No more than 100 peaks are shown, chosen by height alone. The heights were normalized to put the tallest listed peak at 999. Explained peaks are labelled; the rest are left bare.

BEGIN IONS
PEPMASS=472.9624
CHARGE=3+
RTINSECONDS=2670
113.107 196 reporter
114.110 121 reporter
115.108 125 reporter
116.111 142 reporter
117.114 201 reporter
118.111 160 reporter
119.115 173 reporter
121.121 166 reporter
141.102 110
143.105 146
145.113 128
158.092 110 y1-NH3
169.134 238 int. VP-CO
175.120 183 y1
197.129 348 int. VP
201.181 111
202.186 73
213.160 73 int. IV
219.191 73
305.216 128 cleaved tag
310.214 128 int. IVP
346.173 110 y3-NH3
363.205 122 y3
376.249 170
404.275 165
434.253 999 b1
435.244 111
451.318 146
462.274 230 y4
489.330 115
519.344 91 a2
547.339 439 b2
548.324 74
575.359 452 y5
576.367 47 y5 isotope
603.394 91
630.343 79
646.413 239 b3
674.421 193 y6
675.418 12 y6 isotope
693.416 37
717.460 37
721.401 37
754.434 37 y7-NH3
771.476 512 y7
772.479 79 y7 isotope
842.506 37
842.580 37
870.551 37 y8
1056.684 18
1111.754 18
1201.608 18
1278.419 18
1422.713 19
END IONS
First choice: (itraq8)-EIVPVLVSTR
Estimated probability: 99%
Lower-ranked matches: n/a
Mods: an iTRAQ 8-plex tag on the N-terminus
Formula: C57[13C]7H113N16[15N]O18
Precursor mass error: -0.1 ppm
Intensity explained: 77%
Bonds covered: 8 of 9
Protein: Acetyl-CoA acetyltransferase, cytosolic (ACAT2, Q9BWD1)
Organism: Homo sapiens

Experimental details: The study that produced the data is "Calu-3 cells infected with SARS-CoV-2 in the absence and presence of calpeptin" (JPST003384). Sample species: Homo sapiens. The study examines how the proteome of the human lung adenocarcinoma cell line Calu-3 changes on SARS-CoV-2 infection. Infection was done with and without calpeptin, a cysteine protease inhibitor that acts on the viral protease Mpro and on host cathepsin L and calpain. Each sample was fractionated, apparently by cation exchange, and the fractions were analysed by LC-MS/MS. The sample: strain: Calu-3; material: cells. Protein digestion was performed with trypsin. Instrument used: TripleTOF 5600.